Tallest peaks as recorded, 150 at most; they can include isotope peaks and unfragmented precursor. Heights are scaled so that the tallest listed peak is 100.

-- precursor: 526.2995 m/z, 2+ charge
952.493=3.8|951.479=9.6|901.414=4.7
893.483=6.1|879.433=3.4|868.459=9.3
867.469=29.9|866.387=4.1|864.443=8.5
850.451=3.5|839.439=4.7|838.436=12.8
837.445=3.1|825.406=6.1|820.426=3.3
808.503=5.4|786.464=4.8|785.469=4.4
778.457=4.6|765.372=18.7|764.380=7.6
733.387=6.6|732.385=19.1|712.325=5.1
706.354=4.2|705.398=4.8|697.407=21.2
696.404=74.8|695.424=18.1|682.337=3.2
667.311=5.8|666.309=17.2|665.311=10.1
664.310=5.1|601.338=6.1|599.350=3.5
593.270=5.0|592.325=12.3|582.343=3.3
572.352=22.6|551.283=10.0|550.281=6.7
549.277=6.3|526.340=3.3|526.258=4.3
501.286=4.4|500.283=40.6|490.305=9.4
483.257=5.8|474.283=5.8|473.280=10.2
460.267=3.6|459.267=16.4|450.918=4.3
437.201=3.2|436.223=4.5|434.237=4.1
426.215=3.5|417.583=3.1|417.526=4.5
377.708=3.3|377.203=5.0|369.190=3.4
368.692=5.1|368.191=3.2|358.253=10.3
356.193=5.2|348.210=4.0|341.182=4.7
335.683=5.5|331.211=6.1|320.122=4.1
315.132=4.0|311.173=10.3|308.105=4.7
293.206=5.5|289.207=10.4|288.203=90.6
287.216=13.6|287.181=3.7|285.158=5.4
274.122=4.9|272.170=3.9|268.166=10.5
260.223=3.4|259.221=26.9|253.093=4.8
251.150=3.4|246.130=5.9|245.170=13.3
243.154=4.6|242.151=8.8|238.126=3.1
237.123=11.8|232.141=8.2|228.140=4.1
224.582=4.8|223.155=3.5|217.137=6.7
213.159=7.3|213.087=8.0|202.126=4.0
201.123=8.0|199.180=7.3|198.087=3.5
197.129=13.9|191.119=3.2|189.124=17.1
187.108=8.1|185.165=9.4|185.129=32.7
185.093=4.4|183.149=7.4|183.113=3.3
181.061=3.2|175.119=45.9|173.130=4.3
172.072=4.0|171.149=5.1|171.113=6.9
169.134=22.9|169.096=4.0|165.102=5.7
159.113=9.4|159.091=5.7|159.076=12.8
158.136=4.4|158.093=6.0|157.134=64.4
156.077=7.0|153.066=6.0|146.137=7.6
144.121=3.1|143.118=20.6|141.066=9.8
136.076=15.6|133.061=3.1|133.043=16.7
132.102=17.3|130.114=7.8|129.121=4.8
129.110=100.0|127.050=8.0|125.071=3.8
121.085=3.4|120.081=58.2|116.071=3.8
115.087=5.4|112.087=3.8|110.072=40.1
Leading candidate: ALGNPVPDIR
Match confidence: 99%
Next best: n/a
Modifications: none; Chemical formula: C46H78N14O14; Monoisotopic mass: 1050.5822 Da; Explained intensity: 30%; Residues the ladder does not order: A1-L2, P7-D8
Labelled peaks: 112.087 is immonium R-NH3, 157.134 is a2, 158.093 is y1-NH3, 158.136 is a2 iso1, 175.119 is y1, 185.129 is b2, 242.151 is b3, 285.158 is internal LGN, 288.203 is y2, 289.207 is y2 iso1, 311.173 is internal NPV, 356.193 is b4, 368.191 is internal GNPV, 434.237 is y8++, 436.223 is b5-NH3, 483.257 is y4-NH3, 500.283 is y4, 501.286 is y4 iso1, 599.350 is y5, 696.404 is y6, 697.407 is y6 iso1, 867.469 is y8

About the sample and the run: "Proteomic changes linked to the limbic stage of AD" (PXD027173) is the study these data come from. The sample comes from Homo sapiens. Experimental condition: material: brain tissue, entorhinal cortex; clinical group: Alzheimer's disease (Braak stage III-IV); extract: NAS-d3 chemical acetylation, unenriched peptides (global proteome and acetylome). Proteins were digested with trypsin. These are HCD spectra acquired on Q Exactive HF.